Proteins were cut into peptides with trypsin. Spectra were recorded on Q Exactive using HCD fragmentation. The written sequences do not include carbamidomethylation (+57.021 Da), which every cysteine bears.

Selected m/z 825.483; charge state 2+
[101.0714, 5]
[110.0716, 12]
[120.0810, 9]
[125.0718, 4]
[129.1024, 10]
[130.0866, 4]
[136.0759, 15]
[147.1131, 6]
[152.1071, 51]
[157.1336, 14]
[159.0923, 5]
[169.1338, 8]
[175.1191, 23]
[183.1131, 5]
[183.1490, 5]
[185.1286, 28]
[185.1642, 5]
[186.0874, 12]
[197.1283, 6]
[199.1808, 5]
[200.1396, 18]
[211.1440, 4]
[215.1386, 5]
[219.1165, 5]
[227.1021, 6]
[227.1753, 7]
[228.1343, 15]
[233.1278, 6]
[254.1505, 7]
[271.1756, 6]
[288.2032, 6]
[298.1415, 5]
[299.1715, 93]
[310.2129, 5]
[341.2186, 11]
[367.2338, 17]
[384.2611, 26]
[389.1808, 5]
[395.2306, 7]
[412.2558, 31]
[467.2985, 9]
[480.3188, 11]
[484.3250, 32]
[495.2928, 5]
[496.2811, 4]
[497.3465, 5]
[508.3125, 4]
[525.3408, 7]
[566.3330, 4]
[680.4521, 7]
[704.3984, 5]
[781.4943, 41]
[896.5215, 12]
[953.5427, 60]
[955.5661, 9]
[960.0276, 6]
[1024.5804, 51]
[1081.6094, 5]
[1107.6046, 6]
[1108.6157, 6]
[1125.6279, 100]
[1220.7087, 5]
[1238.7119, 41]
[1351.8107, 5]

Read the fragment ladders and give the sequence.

For precursor m/z 825.483 and charge 2+: neutral mass 1648.951 Da.

y series | from C-terminus | start H2O + H+ (19.018):
y1 175.1191: +156.1013 = R
y2 288.2032: +113.0841 = L/I
y4 484.3250: +196.1218 = tentatively P + V, order unknown
y ion 680.4521: +196.1271 = tentatively P + V, order unknown
y ion 781.4943: +101.0422 = T
y ion 896.5215: +115.0272 = D
y ion 953.5427: +57.0212 = G
y ion 1024.5804: +71.0377 = A
y ion 1125.6279: +101.0475 = T
y ion 1238.7119: +113.0840 = L/I
Beyond the last y ion, up to the whole peptide (MH+): 411.25 = a stretch that the mass alone does not identify

Reading from the N-terminal end, the b series starts at a proton (1.007):
b2 185.1286: +184.1213 = tentatively A + L/I, order unknown
b3 299.1715: +114.0429 = N
b4 412.2558: +113.0843 = L/I
b5 525.3408: +113.0850 = L/I

These singly charged ions give only part of the sequence: (184.1213 Da)NLLTAGDT(196.1271 Da)(196.1218 Da)LR. Any L could be I.

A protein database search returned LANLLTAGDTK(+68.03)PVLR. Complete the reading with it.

LA accounts for the 184.1213 gap (calc. 184.121).
K(+68.03) accounts for the 196.1271 gap (calc. 196.121).
PV accounts for the 196.1218 gap (calc. 196.121).
Peptide mass: 1648.951 Da (calculated).

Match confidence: 0.90
Fragment assignments:
1125.6279	y10
299.1715	b3
953.5427	y8
1024.5804	y9
1238.7119	y11
781.4943	y6
484.3250	y4
412.2558	b4
185.1286	b2
384.2611	a4
175.1191	y1
200.1396	int. NL-CO
228.1343	int. NL
157.1336	a2
186.0874	int. AN
896.5215	y7
341.2186	int. NLL
467.2985	y4-NH3
169.1338	int. PV-CO
680.4521	y5
395.2306	b4-NH3
227.1753	int. LL
525.3408	b5
271.1756	a3
288.2032	y2
197.1283	int. PV
310.2129	int. PVL
215.1386	int. LT
497.3465	a5
1220.7087	y11-H2O
199.1808	int. LL-CO
508.3125	b5-NH3